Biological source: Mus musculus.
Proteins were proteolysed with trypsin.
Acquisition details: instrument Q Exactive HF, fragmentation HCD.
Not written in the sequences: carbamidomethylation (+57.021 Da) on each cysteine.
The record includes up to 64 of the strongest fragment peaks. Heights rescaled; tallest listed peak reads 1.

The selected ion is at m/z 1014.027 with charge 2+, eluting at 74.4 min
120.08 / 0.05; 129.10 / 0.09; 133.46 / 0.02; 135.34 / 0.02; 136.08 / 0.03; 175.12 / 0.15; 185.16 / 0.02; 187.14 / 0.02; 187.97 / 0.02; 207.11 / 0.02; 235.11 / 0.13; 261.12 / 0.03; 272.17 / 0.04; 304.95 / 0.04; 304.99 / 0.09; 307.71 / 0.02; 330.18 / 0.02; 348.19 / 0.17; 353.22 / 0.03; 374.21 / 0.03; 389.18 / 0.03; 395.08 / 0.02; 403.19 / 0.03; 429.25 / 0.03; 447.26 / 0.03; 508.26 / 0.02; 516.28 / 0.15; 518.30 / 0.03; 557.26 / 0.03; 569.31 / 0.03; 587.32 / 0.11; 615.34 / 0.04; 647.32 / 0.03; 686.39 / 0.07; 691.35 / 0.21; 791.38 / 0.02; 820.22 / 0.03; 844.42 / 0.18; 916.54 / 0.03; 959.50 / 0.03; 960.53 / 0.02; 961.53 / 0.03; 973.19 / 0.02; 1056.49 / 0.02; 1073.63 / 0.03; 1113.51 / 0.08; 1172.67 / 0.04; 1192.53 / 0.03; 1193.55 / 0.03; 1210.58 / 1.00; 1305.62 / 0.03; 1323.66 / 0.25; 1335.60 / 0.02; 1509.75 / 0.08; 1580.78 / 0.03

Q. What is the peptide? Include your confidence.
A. SFLVASVLPGPDGNVNSPTR
Probability correct: 0.98
Also possible: none in contention

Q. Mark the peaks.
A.
120.08: immonium F
175.12: y1
207.11: a2
235.11: b2
330.18: b3-H2O
348.19: b3
429.25: b4-H2O
447.26: b4
518.30: b5
557.26: y11++
587.32: b6-H2O
686.39: b7-H2O
844.42: y8
1056.49: y10
1113.51: y11
1193.55: y12-NH3
1210.58: y12
1305.62: y13-H2O
1323.66: y13
1509.75: y15
1580.78: y16